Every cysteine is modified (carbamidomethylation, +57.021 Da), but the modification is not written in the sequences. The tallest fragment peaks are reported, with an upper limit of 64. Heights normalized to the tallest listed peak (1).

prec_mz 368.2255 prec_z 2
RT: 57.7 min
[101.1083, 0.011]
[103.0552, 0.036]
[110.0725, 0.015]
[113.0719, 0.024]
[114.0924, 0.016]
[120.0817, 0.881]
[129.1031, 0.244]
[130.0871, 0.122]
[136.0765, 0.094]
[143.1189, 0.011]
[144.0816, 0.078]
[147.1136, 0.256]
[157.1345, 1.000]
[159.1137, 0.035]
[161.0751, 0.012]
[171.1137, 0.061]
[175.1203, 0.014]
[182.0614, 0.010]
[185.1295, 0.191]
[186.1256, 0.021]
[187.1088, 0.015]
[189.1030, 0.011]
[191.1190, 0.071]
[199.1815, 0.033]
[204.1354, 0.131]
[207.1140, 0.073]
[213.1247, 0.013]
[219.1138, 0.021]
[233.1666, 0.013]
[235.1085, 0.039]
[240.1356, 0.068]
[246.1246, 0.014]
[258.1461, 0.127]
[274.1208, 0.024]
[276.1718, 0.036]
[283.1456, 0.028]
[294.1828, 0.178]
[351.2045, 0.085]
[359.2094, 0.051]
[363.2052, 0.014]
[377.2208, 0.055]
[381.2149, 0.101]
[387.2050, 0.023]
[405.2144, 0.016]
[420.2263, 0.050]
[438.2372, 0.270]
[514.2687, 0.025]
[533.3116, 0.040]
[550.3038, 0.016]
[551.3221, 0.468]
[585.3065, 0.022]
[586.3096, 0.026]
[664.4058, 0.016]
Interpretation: AILGSFK
ID confidence: firm
Modifications: none
Calculated mass: 734.4327 Da
Matched intensity: 81%
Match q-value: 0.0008
From protein: Type 2C protein phosphatase (PTC5, Q5A388)
Protein positions: 320-326
Observed mass: 734.436 Da
Ion assignments:
| m/z | ion |
|---|---|
| 147.1136 | y1 |
| 294.1828 | y2 |
| 381.2149 | y3 |
| 438.2372 | y4 |
| 551.3221 | y5 |
| 664.4058 | y6 |
| 185.1295 | b2 |
| 129.1031 | y1-H2O |
| 130.0871 | y1-NH3 |
| 276.1718 | y2-H2O |
| 363.2052 | y3-H2O |
| 420.2263 | y4-H2O |
| 533.3116 | y5-H2O |
| 157.1345 | a2 |
| 143.1189 | int LG-CO |
| 171.1137 | int LG |
| 207.1140 | int SF-CO |
| 235.1085 | int SF |
| 240.1356 | int LGS-H2O |
| 258.1461 | int LGS |
| 405.2144 | int LGSF |
| 101.1083 | K immonium |
| 120.0817 | F immonium |

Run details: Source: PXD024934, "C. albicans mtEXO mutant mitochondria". The sample was obtained from Candida albicans. Experimental condition: material: isolated mitochondria; extract: FASP trypsin digest. Proteolytic enzyme: trypsin. Acquisition details: instrument LTQ Orbitrap Elite, fragmentation HCD.